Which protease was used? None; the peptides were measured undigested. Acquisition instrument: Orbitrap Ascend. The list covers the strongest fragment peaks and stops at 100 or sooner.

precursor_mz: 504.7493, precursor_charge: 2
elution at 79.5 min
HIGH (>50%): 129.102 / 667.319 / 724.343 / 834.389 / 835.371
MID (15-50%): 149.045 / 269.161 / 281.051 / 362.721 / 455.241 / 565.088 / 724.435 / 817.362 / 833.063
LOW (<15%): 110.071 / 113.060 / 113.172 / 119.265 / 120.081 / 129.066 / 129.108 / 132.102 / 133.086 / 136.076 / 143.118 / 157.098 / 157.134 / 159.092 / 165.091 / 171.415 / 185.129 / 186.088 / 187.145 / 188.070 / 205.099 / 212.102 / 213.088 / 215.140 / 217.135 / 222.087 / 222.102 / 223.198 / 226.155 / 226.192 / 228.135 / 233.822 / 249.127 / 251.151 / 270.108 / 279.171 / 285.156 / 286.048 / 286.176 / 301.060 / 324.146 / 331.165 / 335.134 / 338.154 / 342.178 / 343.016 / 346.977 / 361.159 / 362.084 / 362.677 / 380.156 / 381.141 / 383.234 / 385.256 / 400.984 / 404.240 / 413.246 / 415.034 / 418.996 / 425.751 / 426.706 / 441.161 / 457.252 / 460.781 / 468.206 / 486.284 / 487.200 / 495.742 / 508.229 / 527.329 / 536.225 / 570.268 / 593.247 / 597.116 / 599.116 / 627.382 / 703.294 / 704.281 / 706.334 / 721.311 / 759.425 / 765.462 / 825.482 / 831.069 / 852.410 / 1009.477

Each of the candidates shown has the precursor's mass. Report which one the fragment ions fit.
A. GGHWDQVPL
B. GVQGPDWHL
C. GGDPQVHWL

Answer: B (GVQGPDWHL). Totals of matched b and y ions: 1 for A, 12 for B and 2 for C.

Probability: 99%
Interpreted peaks:
- y6, 724.343
- y7-H2O, 834.389
- a2, 129.102
- y5, 667.319
- y7-NH3, 835.371
- y3, 455.241
- y2, 269.161
- b3, 285.156
- y4, 570.268
- internal WH, 324.146
- b2, 157.098
- y7++, 426.706
- H immonium, 110.071
- y6-H2O, 706.334
- y7, 852.410
- y1, 132.102
- y2-H2O, 251.151
- precursor-H2O++, 495.742
- internal PDWH, 536.225
- W immonium, 159.092
- internal PD, 213.088
- y6++, 362.677
- internal GPD, 270.108
- b4, 342.178
- internal QG, 186.088
- internal VQ, 228.135